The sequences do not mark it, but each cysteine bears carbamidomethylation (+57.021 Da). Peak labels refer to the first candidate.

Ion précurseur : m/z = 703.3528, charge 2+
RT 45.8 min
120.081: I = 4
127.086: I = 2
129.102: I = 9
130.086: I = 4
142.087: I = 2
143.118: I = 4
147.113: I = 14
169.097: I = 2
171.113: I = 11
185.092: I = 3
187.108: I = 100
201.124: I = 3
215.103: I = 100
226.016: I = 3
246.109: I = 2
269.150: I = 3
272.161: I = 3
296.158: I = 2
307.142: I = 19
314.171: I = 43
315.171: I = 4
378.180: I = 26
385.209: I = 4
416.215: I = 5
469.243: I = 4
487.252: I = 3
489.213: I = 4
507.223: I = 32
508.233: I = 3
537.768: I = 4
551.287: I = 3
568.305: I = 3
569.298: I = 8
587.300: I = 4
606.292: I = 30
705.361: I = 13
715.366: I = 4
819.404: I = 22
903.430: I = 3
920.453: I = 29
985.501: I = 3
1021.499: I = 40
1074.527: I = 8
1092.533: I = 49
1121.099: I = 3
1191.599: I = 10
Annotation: 147.113: y1, 307.142: y2, 378.180: y3, 507.223: y4, 606.292: y5, 705.361: y6, 819.404: y7, 920.453: y8, 1021.499: y9, 1092.533: y10, 1191.599: y11, 215.103: b2, 314.171: b3, 385.209: b4, 587.300: b6, 129.102: y1-H2O, 130.086: y1-NH3, 489.213: y4-H2O, 903.430: y8-NH3, 1074.527: y10-H2O, 537.768: y10-H2O 2+, 296.158: b3-H2O, 569.298: b6-H2O, 187.108: a2, 143.118: int. VA-CO, 171.113: int. VA, 272.161: int. VAT, 416.215: int. TTNV
Peptide candidates:
#1 DVVATTNVVEACK: 99%
Modified residues: only the fixed ones
Elemental formula: C58H100N16O22S
Calculated mass: 1404.6919 Da
Error: -0.6 ppm
Explained intensity: 92%
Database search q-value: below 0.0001

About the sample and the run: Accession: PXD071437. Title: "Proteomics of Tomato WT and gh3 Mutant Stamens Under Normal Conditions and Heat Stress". Sample organism: Solanum lycopersicum. Conditions of this sample: strain: Micro-Tom; material: stamens from 10 mm floral buds. Protease for the digest: trypsin. The data come from Q Exactive.